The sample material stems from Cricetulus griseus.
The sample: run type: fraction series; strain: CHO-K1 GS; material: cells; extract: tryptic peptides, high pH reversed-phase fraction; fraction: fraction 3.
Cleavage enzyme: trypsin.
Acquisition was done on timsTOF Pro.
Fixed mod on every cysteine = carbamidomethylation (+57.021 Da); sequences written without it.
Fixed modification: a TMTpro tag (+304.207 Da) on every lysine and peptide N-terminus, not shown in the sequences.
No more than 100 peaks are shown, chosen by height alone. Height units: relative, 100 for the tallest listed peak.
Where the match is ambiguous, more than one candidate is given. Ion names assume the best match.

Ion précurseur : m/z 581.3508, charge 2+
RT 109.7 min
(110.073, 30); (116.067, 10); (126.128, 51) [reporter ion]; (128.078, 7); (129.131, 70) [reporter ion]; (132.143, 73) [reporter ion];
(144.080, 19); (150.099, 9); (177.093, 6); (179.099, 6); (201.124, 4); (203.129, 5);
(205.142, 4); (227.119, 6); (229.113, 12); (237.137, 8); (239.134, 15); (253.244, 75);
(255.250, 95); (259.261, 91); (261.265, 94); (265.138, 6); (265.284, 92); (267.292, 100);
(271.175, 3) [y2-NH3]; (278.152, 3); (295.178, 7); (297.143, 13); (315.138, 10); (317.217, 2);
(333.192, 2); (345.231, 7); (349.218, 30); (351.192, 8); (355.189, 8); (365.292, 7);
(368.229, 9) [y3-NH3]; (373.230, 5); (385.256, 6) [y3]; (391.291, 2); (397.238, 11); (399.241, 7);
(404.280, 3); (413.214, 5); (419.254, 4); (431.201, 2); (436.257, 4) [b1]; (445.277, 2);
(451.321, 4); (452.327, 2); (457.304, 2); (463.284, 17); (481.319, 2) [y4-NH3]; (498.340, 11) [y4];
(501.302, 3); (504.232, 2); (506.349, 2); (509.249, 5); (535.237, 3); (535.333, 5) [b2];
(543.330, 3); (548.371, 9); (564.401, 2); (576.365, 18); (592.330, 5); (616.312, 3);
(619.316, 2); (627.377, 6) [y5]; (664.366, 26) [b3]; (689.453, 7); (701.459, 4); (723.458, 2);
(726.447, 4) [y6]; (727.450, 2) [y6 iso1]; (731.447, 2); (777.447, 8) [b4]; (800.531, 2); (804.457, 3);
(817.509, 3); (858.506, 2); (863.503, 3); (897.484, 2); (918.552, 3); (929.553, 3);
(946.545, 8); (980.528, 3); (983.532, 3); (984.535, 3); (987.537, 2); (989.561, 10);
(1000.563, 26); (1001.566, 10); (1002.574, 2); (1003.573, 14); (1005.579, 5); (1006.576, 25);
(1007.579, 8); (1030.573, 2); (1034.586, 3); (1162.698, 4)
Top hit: MVELPLR
P(correct): 40%
Other candidates: none of these (60%)
Observed mass: 1160.687 Da